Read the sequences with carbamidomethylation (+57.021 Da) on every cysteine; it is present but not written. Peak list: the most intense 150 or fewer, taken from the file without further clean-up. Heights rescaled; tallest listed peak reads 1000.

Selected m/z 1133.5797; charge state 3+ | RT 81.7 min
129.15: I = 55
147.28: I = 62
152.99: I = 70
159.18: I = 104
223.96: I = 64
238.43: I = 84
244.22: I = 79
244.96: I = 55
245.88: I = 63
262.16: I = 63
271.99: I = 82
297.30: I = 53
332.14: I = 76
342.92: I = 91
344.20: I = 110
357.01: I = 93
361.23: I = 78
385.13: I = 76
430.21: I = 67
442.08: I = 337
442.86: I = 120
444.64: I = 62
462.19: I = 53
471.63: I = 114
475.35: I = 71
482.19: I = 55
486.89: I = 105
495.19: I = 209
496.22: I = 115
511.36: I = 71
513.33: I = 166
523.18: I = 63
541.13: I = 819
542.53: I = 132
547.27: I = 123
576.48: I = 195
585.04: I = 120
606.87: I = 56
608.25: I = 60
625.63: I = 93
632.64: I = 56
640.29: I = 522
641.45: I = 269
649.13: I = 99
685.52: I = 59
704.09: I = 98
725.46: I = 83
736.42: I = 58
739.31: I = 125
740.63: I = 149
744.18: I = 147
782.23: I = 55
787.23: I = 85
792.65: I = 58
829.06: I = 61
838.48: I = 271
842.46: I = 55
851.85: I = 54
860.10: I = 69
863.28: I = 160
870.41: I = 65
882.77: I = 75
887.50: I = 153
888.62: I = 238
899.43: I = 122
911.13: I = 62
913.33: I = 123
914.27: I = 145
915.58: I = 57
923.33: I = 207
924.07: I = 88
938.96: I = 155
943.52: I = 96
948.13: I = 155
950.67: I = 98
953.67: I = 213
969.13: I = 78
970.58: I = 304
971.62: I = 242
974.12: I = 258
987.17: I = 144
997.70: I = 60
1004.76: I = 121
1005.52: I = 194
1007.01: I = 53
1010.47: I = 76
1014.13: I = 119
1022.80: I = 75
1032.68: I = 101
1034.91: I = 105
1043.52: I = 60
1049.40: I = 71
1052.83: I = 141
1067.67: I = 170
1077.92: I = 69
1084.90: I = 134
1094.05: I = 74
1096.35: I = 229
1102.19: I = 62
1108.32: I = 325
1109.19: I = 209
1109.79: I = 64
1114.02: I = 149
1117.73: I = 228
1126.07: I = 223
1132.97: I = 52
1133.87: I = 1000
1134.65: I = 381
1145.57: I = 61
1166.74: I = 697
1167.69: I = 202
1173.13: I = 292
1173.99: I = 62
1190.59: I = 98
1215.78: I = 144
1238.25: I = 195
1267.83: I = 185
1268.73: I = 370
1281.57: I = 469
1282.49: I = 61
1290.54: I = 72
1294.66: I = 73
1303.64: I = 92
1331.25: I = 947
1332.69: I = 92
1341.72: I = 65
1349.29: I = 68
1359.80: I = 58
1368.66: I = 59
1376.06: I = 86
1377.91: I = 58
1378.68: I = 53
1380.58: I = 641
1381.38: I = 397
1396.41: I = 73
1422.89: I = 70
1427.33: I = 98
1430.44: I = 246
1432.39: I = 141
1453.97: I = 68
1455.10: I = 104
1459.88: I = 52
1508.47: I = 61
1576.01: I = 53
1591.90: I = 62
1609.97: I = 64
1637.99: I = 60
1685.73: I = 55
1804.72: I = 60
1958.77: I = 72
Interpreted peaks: 970.58: y9, 1166.74: y11 +PV, 1267.83: y12 +T, 1453.97: y13 +W, 1010.47: y18++, 1173.13: y21++ +PLD, 1281.57: y23++ +SE, 1380.58: y25++ +VV, 385.13: b4, 442.08: b5 +G, 541.13: b6 +V, 640.29: b7 +V, 739.31: b8 +V, 838.48: b9 +V, 923.33: b18++, 523.18: b6-H2O, 1108.32: b21-H2O++, 887.50: b17++ or y24+++, 953.67: y26+++ or y9-NH3, 159.18: imm(W), 641.45: b7 isotope, 1167.69: y11 isotope
Putative peptide: (-17.03)-QSADGVVVVSEPLDKEHATWTPVPDNSVVIAR (strong)
PTMs: cyclisation to pyroglutamate on the N-terminus | Elemental formula: C150H236N40O50 | Calculated monoisotopic mass: 3397.7154 Da | Error: +0.6 ppm | Matched intensity: 30% | Bonds covered: 13 of 31 | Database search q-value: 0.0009 | Measured neutral mass: 3397.717 Da

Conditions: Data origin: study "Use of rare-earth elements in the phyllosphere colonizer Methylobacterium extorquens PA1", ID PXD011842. The origin of the sample is Methylorubrum extorquens PA1. The sample: strain: PA1; material: bacterial cells. The proteins had been digested by trypsin. MS instrument: Orbitrap Fusion | fragmentation: HCD. Fragment masses are of low resolution, good to about 0.5 m/z.